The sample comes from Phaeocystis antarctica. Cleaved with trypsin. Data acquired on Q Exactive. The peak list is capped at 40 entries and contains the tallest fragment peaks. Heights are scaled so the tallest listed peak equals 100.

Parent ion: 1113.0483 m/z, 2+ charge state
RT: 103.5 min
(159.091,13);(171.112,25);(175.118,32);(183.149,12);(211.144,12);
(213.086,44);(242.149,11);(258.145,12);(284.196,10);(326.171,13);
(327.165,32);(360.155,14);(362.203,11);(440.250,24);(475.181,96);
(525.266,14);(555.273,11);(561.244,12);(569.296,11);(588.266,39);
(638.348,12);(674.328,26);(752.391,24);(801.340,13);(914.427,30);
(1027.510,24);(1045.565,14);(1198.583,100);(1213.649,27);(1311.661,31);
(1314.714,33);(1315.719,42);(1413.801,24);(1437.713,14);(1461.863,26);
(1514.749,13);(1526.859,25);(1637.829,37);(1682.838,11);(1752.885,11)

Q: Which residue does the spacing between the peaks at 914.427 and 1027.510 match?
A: The two peaks differ by 113.083; this matches leucine or isoleucine (L/I), residue mass 113.084.

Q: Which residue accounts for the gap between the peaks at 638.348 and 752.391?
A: The interval measures 114.043 and matches asparagine (N), residue mass 114.043.

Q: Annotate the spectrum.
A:
* 362.203 = y3
* 525.266 = y4
* 638.348 = y5
* 752.391 = y6
* 1198.583 = y9
* 1311.661 = y10
* 1637.829 = y13
* 211.144 = b2
* 326.171 = b3
* 588.266 = b5
* 914.427 = b8
* 1027.510 = b9
* 258.145 = y2-NH3
* 183.149 = a2
* 213.086 = internal PD
* 242.149 = internal QL
* 327.165 = internal PTQ
* 360.155 = internal PDF
* 440.250 = internal PTQL
* 475.181 = internal PDFD
* 561.244 = internal PYWN
* 674.328 = internal PYWNL
* 159.091 = imm W

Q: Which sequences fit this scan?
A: IPDFDPTQLPYWNLYSQK (99%)